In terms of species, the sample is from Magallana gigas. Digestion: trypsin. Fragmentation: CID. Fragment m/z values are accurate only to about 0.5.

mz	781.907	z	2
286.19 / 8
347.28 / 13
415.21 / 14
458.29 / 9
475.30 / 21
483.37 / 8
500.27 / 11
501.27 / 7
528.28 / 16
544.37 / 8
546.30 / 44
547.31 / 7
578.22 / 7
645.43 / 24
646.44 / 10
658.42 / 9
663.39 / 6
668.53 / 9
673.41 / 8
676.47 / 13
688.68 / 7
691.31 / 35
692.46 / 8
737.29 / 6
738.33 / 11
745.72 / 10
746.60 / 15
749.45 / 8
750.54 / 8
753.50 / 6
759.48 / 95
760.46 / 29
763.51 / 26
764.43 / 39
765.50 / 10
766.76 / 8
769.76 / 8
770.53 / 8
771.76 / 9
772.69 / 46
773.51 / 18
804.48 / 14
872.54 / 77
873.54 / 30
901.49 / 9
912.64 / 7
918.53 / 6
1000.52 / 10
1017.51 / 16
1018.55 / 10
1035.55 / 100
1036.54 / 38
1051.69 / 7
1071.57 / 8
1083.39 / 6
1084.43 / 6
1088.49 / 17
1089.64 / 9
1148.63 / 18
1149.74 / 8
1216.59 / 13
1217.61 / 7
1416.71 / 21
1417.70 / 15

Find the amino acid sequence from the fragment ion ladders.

The uncharged mass of the precursor at m/z 781.907 (2+) is 1561.799 Da.

We read the y series from the C-terminus, starting from water plus a proton (19.018):
y 347.28: +328.26 = a gap, not read here
y 475.30: +128.02 = K/Q
y 546.30: +71.00 = A
y 645.43: +99.13 = V
y 759.48: +114.05 = N
y 872.54: +113.06 = L/I
y 1035.55: +163.01 = Y
y 1148.63: +113.08 = L/I
What is left from the last y ion to MH+: 414.18 = a gap, not read here

b series, N-terminal end first, starting from the mass of a proton (1.007):
b 286.19: +285.18 = a mass that would fit E + R, or V + W
b 415.21: +129.02 = E
b 528.28: +113.07 = L/I
b 691.31: +163.03 = Y
b 804.48: +113.17 = L/I
b 918.53: +114.05 = N
b 1017.51: +98.98 = V
b 1088.49: +70.98 = A
b 1216.59: +128.10 = K/Q
b 1416.71: +200.12 = a mass that would fit A + E, or L/I + S, or T + V
Mass difference, last b ion to MH+ minus H2O: 128.09 = K/Q

From these steps alone: {285.18}ELYLNVA(K/Q){200.12}(K/Q). Mass does not tell L from I, so L stands for either.

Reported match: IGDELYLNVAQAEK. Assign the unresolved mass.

The gap of 285.18 is IGD, calculated 285.132.
The gap of 200.12 is AE, calculated 200.080.
Its calculated mass is 1561.799 Da, and the precursor gives 1561.799.

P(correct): 99%
Labelled peaks:
1035.55,y9
759.48,y7
872.54,y8
772.69,precursor-H2O^2+
546.30,y5
1036.54,y9 isotope
691.31,b6
873.54,y8 isotope
760.46,y7 isotope
645.43,y6
475.30,y4
1416.71,b13
1148.63,y10
1088.49,b10
528.28,b5
1017.51,b9
1417.70,b13 isotope
804.48,b7
415.21,b4
1216.59,b11
347.28,y3
500.27,a5
1000.52,b9-NH3
646.44,y6 isotope
458.29,y4-NH3
901.49,b8-NH3
1089.64,b10 isotope
286.19,b3
673.41,b6-H2O
1071.57,b10-NH3
692.46,b6 isotope
1149.74,y10 isotope
547.31,y5 isotope
1217.61,b11 isotope
663.39,a6
918.53,b8